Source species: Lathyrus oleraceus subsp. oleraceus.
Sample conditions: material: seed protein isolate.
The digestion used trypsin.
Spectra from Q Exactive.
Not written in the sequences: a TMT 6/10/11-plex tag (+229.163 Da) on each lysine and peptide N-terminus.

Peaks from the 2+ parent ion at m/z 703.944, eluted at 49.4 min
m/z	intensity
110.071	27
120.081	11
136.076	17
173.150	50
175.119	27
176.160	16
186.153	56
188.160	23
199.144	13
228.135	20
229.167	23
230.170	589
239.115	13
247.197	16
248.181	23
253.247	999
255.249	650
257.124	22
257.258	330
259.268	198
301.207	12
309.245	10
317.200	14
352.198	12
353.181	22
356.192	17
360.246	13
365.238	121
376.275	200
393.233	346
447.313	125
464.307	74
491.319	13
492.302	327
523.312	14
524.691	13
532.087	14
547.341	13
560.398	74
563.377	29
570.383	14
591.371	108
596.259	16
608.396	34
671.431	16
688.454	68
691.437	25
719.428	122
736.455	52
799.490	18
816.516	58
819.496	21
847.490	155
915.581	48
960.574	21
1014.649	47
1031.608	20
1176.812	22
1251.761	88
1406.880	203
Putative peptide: YVVQQLAK - confident, 99%
Modified residues: only the fixed ones; Calculated monoisotopic mass: 1405.8699 Da; Matched intensity: 50%; Bond coverage: 7 of 7; Protein match: NAD-dependent epimerase/dehydratase domain-containing protein (KIW84_061756, A0A9D4W523); Residues: 96-103; Species: Pisum sativum; Neutral mass: 1405.873 Da
Ion assignments:
* 136.076 = immonium Y
* 230.170 = intact tag
* 356.192 = internal-VQQ
* 365.238 = a1
* 376.275 = y1
* 393.233 = b1
* 447.313 = y2
* 464.307 = a2
* 492.302 = b2
* 560.398 = y3
* 563.377 = a3
* 591.371 = b3
* 671.431 = y4-NH3
* 688.454 = y4
* 691.437 = a4
* 719.428 = b4
* 799.490 = y5-NH3
* 816.516 = y5
* 819.496 = a5
* 847.490 = b5
* 915.581 = y6
* 960.574 = b6
* 1014.649 = y7
* 1031.608 = b7
* 1406.880 = p